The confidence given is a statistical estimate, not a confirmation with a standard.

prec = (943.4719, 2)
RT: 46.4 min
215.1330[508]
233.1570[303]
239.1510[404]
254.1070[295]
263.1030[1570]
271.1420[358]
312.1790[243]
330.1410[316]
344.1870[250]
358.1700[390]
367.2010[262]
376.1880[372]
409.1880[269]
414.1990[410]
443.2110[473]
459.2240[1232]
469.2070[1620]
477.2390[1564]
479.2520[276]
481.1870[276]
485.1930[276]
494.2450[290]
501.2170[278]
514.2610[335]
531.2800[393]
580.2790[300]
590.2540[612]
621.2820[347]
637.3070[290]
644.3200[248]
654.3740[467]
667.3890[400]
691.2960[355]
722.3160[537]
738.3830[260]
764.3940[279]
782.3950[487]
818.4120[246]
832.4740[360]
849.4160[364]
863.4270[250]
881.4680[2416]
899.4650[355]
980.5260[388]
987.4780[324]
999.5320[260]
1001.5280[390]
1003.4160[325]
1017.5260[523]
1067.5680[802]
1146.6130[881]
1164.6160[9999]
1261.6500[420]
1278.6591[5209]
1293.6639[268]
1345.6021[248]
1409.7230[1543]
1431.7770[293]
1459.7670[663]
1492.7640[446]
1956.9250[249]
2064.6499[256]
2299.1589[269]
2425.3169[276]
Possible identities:
#1 DFITMNPSVVQRAFGGF (99%)
Modified residues: none | Monoisotopic mass: 1884.9193 Da | Precursor error: +5.3 ppm | Explained intensity: 68% | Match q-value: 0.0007 | From protein: CMP-N-acetylneuraminate-poly-alpha-2,8-sialyltransferase (ST8SIA4, Q92187) | Location: 186-202 | Taxon: Homo sapiens | Observed mass: 1884.929 Da | Order taken from the database: D1-F2, Q11-A13, F14-F17
Assignments: 263.10 b2 | 358.17 b3-H2O | 376.19 b3 | 409.19 y4-H2O | 459.22 b4-H2O | 477.24 b4 | 590.25 b5-H2O | 637.31 y6-NH3 | 667.39 int(PSVVQR) | 722.32 b6 | 782.40 y7 | 881.47 y8 | 980.53 y9 | 987.48 b9-H2O | 1067.57 y10 | 1146.61 y11-H2O | 1164.62 y11 | 1261.65 y12-NH3 | 1278.66 y12 | 1409.72 y13 | 1459.77 b13 | 1492.76 y14-H2O

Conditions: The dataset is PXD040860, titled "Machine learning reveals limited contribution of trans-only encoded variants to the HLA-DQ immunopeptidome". Taxon: Homo sapiens. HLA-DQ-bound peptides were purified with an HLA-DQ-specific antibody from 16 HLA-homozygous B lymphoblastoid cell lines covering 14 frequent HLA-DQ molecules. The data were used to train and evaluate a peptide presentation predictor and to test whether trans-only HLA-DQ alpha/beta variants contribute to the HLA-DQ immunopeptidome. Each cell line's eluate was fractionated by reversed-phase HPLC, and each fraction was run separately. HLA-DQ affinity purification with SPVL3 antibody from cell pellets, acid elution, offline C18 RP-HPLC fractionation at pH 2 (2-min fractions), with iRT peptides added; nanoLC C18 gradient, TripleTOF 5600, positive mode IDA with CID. Sample conditions: run type: fraction series; strain: IHW09013; material: HLA-homozygous B lymphoblastoid cells; medium: RPMI with 15% fetal bovine serum and sodium pyruvate; extract: HLA-DQ-bound peptides (SPVL3 antibody affinity eluate); fraction: RP-HPLC fraction 27. The samples were not digested with a protease. Note that the instrument was TripleTOF 5600.